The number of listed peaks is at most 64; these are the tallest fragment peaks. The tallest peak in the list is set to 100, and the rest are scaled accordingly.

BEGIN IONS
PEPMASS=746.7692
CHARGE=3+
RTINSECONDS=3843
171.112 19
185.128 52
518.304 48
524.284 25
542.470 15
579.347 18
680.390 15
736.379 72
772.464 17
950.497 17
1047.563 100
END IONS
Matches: {"LALPPGTLLTITPTISMPFVR": "90%"}
Observed mass: 2237.286 Da
Explained peaks:
1047.563,y9
736.379,y6
185.128,b2
518.304,y4
524.284,y9²⁺
579.347,int(PPGTLL)

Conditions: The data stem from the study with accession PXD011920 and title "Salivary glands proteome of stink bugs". Conditions of this sample: material: salivary glands (mature females); extract: soluble protein, trypsin digest. Digestion enzyme: trypsin. Measurements were performed with Q Exactive Plus as the instrument.